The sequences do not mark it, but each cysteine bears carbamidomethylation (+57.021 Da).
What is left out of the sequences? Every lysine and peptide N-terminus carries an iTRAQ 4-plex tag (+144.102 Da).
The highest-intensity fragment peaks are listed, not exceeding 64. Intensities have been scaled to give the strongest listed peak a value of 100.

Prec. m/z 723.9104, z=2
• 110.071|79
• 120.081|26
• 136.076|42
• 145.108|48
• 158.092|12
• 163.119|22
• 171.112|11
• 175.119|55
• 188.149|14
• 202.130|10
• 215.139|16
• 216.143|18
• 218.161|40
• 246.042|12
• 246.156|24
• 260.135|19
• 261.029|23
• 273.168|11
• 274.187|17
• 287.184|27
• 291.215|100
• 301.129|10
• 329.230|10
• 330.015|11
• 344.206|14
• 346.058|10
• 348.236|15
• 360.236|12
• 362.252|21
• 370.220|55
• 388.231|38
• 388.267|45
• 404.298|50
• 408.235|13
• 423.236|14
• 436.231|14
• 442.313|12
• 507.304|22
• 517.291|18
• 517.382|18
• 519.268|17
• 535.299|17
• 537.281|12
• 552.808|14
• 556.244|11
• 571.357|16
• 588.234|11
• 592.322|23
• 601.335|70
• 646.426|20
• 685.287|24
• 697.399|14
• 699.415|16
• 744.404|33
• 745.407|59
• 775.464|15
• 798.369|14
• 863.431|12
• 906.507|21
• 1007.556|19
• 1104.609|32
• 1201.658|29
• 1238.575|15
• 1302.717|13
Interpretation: TPPTMEEILK [secure, 99%]
Theoretical neutral mass: 1445.8043 Da
Mass error: +1.3 ppm
Matched intensity: 38%
Source protein: NADH dehydrogenase [ubiquinone] 1 alpha subcomplex assembly factor 2 (Ndufaf2, Q59J78)
Taxon: Mus musculus
Precursor neutral mass: 1445.806 Da
Stretches of unproven order: none
Peak labels:
145.108,tag ion
218.161,a1
246.156,b1
274.187,y1-NH3
291.215,y1
404.298,y2
517.382,y3
552.808,y8²⁺
556.244,internal PPTME
588.234,internal PTMEE
592.322,y9-H2O²⁺
601.335,y9²⁺
646.426,y4
685.287,internal PPTMEE
775.464,y5
906.507,y6
1007.556,y7
1104.609,y8
1201.658,y9

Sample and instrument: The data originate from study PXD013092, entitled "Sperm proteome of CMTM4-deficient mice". Sample source (organism): Mus musculus. The sample: material: sperm; itraq mix: Cmtm4 knockout and wild type. For digestion, trypsin was used. Acquisition was done on Q Exactive.